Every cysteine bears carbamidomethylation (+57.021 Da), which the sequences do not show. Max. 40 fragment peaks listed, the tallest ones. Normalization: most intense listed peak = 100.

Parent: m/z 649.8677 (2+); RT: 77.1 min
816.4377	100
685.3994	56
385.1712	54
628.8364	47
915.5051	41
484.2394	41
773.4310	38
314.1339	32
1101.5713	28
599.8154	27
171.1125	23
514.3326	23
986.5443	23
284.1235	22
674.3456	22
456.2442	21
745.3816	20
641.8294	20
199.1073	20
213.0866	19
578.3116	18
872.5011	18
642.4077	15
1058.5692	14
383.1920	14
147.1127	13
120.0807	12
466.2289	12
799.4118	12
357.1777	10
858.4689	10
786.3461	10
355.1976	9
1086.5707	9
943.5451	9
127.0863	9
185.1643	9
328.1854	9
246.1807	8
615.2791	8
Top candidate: VLDLLAPLDSSR
P(correct): 85%
Modifications: none; Bonds covered: 5 of 11; Protein's organism: Homo sapiens
Peaks accounted for:
ion	m/z
y6	674.35
y7	745.38
y8	858.47
y10	1086.57
b3	328.19
a2	185.16

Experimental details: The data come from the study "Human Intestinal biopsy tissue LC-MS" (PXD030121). The sample under study is from Homo sapiens. Sample details: material: colon biopsy tissue; clinical group: severe ulcerative colitis; treatment: none (no infliximab history). The enzyme used for digestion was trypsin. These are HCD spectra acquired on Orbitrap Exploris 480.